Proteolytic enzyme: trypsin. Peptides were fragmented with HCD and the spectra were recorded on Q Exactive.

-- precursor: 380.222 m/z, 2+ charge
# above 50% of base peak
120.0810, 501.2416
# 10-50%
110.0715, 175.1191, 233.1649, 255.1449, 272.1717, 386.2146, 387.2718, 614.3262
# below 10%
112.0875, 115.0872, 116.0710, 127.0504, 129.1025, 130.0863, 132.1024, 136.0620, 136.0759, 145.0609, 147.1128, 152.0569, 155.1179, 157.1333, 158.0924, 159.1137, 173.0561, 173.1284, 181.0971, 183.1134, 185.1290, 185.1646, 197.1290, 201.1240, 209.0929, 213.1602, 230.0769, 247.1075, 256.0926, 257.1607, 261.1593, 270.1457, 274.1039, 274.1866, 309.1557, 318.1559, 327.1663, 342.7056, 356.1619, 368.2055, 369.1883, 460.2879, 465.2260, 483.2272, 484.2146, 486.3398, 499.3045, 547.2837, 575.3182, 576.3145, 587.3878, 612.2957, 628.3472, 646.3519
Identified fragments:
112.0875 → imm. R-NH3
145.0609 → a2
158.0924 → y1-NH3
173.0561 → b2
175.1191 → y1
256.0926 → b3-H2O
257.1607 → y2-NH3
274.1039 → b3
274.1866 → y2
342.7056 → y6-H2O(2+)
387.2718 → y3
486.3398 → y4
587.3878 → y5
Interpretation: GDTVLVR 50% / GDTVIVR 50%
Mass alone cannot separate the I and L versions.